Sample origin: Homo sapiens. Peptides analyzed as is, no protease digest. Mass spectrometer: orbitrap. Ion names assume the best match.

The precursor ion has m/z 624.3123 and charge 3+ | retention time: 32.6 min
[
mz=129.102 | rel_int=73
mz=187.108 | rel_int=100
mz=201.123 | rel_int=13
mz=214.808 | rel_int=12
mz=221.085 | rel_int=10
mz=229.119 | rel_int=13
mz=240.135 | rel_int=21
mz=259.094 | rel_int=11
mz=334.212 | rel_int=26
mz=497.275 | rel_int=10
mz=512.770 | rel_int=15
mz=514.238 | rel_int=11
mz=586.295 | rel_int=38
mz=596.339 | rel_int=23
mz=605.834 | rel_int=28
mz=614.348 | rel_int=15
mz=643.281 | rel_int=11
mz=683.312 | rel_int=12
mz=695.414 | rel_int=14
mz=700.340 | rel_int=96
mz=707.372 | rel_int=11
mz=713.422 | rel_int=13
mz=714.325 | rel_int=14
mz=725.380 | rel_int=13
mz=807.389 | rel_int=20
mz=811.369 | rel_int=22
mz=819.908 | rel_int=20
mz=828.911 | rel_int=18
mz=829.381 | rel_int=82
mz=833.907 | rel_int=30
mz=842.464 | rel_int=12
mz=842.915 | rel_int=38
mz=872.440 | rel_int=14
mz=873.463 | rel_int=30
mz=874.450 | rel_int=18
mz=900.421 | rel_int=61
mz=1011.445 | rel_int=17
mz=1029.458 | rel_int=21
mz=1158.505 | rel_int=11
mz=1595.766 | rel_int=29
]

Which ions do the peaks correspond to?
187.108 y2
586.295 y6
700.340 y7
829.381 y8
900.421 y9
1029.458 y10
1158.505 y11
614.348 b5
713.422 b6
842.464 b7
807.389 b14++
842.915 b15++
683.312 y7-NH3
811.369 y8-H2O
1011.445 y10-H2O
240.135 b2-H2O
497.275 b4-H2O
596.339 b5-H2O
695.414 b6-H2O
512.770 b9-H2O++
1595.766 b14-H2O
833.907 b15-H2O++
201.123 internal EV-CO
229.119 internal EV
259.094 internal EE

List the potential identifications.
EKKEVVEEAENGRDAPA, probability 99%

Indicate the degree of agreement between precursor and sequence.
That is an error of +4.4 ppm, since the calculated m/z is 624.3096.